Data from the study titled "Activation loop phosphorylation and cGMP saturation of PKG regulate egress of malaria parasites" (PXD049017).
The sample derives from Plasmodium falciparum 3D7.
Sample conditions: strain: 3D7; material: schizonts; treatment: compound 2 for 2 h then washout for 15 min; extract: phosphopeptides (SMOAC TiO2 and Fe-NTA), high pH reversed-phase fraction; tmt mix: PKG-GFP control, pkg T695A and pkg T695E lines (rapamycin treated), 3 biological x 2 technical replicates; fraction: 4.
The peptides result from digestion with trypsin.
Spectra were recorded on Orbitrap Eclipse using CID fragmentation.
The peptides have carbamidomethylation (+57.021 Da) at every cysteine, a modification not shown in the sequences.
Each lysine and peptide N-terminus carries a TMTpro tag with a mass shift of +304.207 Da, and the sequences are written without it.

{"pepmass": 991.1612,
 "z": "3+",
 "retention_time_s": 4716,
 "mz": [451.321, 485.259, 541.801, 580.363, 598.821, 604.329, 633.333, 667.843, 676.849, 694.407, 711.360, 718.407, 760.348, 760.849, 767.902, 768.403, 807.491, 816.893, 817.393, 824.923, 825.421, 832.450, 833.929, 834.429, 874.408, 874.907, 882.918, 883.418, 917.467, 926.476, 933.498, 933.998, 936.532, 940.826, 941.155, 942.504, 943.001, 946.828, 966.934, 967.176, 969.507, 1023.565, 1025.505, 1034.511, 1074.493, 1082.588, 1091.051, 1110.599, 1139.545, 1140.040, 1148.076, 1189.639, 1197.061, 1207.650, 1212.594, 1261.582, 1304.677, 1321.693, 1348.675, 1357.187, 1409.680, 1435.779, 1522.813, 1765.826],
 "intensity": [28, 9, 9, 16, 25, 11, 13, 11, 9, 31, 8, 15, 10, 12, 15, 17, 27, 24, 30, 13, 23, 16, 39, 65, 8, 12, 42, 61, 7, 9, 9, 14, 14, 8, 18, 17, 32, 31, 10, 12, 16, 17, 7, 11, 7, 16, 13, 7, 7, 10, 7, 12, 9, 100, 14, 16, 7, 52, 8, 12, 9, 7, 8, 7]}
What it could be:
* LNGENHLNS(ph)SSINPSSELNEK: 90%
* LNGENHLNSS(ph)SINPSSELNEK: 10%
Same sequence; the site is what is uncertain.
Mods: phosphorylation on S9; Formula: C109[13C]14H202N31[15N]4O47P; Error: +1.2 ppm; Intensity explained: 67%; Organism: Plasmodium falciparum; Precursor neutral mass: 2970.462 Da; Order not fixed by the main ion series: L1-E4, S9-I12
Fragment ions (top candidate): y1 (451.321); b6(2+) (485.259); b7(2+) (541.801); y2 (580.363); b8(2+) (598.821); y8(2+) (604.329); b9-H3PO4(2+) (633.333); b10-H3PO4(2+) (676.849); y3 (694.407); b4 (718.407); b11-H2O(2+) (760.348); b11-H2O(2+) M+1 (760.849); y4 (807.491); b12-H2O(2+) (816.893); b12-H2O(2+) M+1 (817.393); b5 (832.450); b13-H3PO4(2+) (833.929); b13-H3PO4(2+) M+1 (834.429); b13-NH3(2+) (874.408); b13-NH3(2+) M+1 (874.907); b13(2+) (882.918); b13(2+) M+1 (883.418); y5 (936.532); b6 (969.507); y6 (1023.565); b17-NH3(2+) (1074.493); b7 (1082.588); y7 (1110.599); b18(2+) (1139.545); b18(2+) M+1 (1140.040); y8-H2O (1189.639); y8 (1207.650); y9-NH3 (1304.677); y9 (1321.693)